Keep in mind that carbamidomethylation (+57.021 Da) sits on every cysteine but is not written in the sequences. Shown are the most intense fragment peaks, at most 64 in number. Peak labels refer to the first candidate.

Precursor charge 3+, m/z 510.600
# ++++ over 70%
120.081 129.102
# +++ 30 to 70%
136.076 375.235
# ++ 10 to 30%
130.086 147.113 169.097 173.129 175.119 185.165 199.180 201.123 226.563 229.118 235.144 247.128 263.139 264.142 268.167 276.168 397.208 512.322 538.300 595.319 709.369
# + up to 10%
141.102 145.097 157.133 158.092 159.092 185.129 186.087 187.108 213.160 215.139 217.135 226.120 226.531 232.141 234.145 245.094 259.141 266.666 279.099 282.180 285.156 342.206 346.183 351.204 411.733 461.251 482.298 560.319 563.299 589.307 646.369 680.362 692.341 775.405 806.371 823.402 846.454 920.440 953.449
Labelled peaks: 175.119: y1 +R | 375.235: y3 +VT | 538.300: y4 +Y | 595.319: y5 +G | 709.369: y6 +N | 823.402: y7 +N | 276.168: b2 +FK | 461.251: b4 +NA | 560.319: b5 +V | 158.092: y1-NH3 | 692.341: y6-NH3 | 346.183: y6-H2O^2 | 806.371: y7-NH3 | 953.449: y8-NH3 | 259.141: b2-NH3 | 285.156: int(NAV) | 120.081: imm(F) | 136.076: imm(Y)
Hits:
1. FKNAVFNNGYVTR, probability 98%
Bond coverage: 9 of 12
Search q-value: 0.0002
Protein match: Uncharacterized protein (Ferpe_1223, H9UCR8)
Position in protein: 231-243
Observed mass: 1528.778 Da

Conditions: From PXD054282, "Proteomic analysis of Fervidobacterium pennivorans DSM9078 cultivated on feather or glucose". Sample origin: Fervidobacterium pennivorans DSM 9078. Digestion protease: trypsin. Note that the instrument was Orbitrap Exploris 480.